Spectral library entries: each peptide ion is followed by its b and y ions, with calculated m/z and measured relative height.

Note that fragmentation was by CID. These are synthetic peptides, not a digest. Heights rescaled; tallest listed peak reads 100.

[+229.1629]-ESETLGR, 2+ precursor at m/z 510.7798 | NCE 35
175.119,27% y1
232.140,6% y2
331.677,12% y6^2
345.224,9% y3
359.213,27% b1
446.245,100% b2
575.287,87% b3
662.347,42% y6
676.335,54% b4
789.419,51% b5
846.441,57% b6

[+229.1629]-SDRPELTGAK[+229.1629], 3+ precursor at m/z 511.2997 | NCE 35
188.642,2% y1^2
294.669,32% b3^2
303.195,4% y4^2
317.202,7% b1
343.195,6% b4^2
359.737,4% y5^2
376.276,45% y1
407.716,79% b5^2
424.258,3% y6^2
432.229,57% b2
447.313,36% y2
464.258,27% b6^2
472.784,18% y7^2
504.334,100% y3
543.293,12% b8^2
550.835,88% y8^2
578.812,12% b9^2
588.330,23% b3
605.382,74% y4
608.348,8% y9^2
718.466,60% y5
814.426,3% b5
847.509,7% y6
927.510,2% b6
944.561,29% y7
1156.616,2% b9

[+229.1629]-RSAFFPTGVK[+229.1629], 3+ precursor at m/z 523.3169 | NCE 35
193.639,2% b1^2
237.155,4% b2^2
238.176,4% y2^2
272.674,5% b3^2
317.210,2% y4^2
346.208,26% b4^2
365.737,56% y5^2
376.276,76% y1
386.271,3% b1
419.742,71% b5^2
439.271,11% y6^2
468.269,54% b6^2
475.344,29% y2
512.805,2% y7^2
518.792,1% b7^2
532.366,100% y3
544.340,2% b3
547.303,42% b8^2
548.324,5% y8^2
596.837,26% b9^2
633.413,77% y4
691.409,27% b4
730.466,81% y5
838.477,71% b5
877.534,4% y6
1036.578,2% b7
1093.599,4% b8
1095.640,2% y8
1192.668,2% b9

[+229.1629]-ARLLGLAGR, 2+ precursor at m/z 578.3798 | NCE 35
175.119,29% y1
232.140,9% y2
237.145,2% y5^2
301.207,18% b1
303.178,9% y3
342.242,4% b4^2
350.229,2% y7^2
370.753,7% b5^2
416.262,13% y4
427.295,22% b6^2
428.280,9% y8^2
457.308,33% b2
462.813,38% b7^2
473.283,33% y5
491.324,76% b8^2
586.367,16% y6
683.477,16% b4
699.451,69% y7
740.498,11% b5
853.582,18% b6
855.552,7% y8
924.619,20% b7
981.641,100% b8

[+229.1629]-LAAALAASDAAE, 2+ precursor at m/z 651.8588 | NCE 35
219.098,2% y2
343.254,3% b1
414.291,3% b2
485.328,3% b3
492.194,12% y5
556.366,5% b4
563.231,12% y6
634.268,100% y7
669.450,10% b5
740.487,17% b6
747.352,3% y8
811.524,16% b7
818.389,3% y9
889.426,3% y10
898.556,9% b8
960.463,2% y11
1013.583,3% b9
1084.620,9% b10

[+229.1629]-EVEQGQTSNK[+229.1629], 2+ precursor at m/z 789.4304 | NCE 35
359.213,58% b1
376.276,38% y1
458.281,58% b2
490.319,12% y2
496.272,8% y7^2
577.351,46% y3
587.324,71% b3
610.328,4% y9^2
678.398,54% y4
715.382,62% b4
772.404,100% b5
806.457,12% y5
863.478,58% y6
900.462,50% b6
991.537,67% y7
1001.510,17% b7
1088.542,8% b8
1120.580,62% y8
1202.585,17% b9
1219.648,46% y9

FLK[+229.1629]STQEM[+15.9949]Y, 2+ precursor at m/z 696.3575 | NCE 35
329.117,15% y2
458.159,15% y3
467.782,4% b6^2
532.303,13% b7^2
566.281,18% y7^2
586.218,10% y4
605.821,94% b8^2
618.418,61% b3
622.823,7% y8^2
687.265,100% y5
705.450,8% b4
774.297,21% y6
806.497,20% b5
934.556,44% b6
1063.599,38% b7
1131.555,7% y7

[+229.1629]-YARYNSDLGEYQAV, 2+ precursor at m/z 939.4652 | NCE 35
393.234,1% b1
464.271,1% b2
550.272,20% b7^2
606.814,3% b8^2
620.372,2% b3
635.325,3% b9^2
699.846,31% b10^2
779.393,5% y7
781.378,21% b11^2
845.407,100% b12^2
880.926,34% b13^2
897.478,3% b5
984.510,1% b6
1099.537,26% b7
1212.621,5% b8
1269.642,2% b9
1398.685,8% b10
1485.697,2% y13
1561.748,5% b11

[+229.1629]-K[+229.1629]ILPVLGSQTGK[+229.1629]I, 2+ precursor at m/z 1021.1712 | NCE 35
489.360,4% y2
516.816,1% y8^2
546.381,11% y3
587.428,66% b1
647.429,14% y4
671.419,2% y11^2
697.960,2% b9^2
700.512,53% b2
775.488,5% y5
776.995,2% b11^2
813.596,78% b3
862.520,9% y6
910.649,3% b4
919.541,33% y7
955.624,41% b12^2
1009.717,6% b5
1032.625,20% y8
1122.802,19% b6
1131.693,4% y9
1179.823,7% b7
1228.746,100% y10
1266.855,5% b8
1341.830,34% y11
1394.914,9% b9
1454.914,24% y12
1495.961,5% b10
1552.983,4% b11